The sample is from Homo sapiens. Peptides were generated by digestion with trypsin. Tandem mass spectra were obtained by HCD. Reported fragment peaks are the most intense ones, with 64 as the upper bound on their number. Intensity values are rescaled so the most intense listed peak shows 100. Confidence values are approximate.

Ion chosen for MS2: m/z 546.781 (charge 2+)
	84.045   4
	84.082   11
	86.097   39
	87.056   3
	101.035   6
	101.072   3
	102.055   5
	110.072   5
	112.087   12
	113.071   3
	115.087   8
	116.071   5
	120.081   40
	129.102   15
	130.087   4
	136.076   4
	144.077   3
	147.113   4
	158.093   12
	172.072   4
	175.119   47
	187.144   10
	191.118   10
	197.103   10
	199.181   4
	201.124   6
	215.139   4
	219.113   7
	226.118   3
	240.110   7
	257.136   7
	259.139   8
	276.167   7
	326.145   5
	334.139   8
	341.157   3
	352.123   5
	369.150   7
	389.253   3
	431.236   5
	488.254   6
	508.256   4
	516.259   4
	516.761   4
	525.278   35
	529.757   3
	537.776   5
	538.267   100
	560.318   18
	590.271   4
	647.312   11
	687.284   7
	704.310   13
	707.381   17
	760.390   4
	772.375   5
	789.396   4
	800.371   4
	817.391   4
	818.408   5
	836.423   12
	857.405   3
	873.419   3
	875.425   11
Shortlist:
- (carb)-GREFGNLTR, 99%
Mods: carbamylation on the N-terminus
Calculated monoisotopic mass: 1091.5472 Da
Share of listed intensity explained: 68%
Source protein: Cytochrome b-c1 complex subunit 8 (UQCRQ, O14949)
Observed mass: 1091.547 Da
Order not shown by the fragments: none
Fragment ions: 84.045 [immonium E-H2O]; 86.097 [immonium L/I]; 87.056 [immonium N]; 101.035 [b1]; 102.055 [immonium E]; 112.087 [immonium R-NH3]; 120.081 [immonium F]; 144.077 [internal GN-CO]; 158.093 [y1-NH3]; 172.072 [internal GN]; 175.119 [y1]; 187.144 [internal LT-CO]; 215.139 [internal LT]; 240.110 [b2-NH3]; 257.136 [b2]; 259.139 [y2-NH3]; 276.167 [y2]; 334.139 [internal EFG]; 369.150 [b3-NH3]; 389.253 [y3]; 488.254 [y8-NH3^2]; 537.776 [precursor-H2O^2]; 538.267 [precursor-NH3^2]; 560.318 [y5]; 590.271 [b5]; 687.284 [b6-NH3]; 704.310 [b6]; 707.381 [y6]; 789.396 [a7]; 800.371 [b7-NH3]; 817.391 [b7]; 818.408 [y7-H2O]; 836.423 [y7]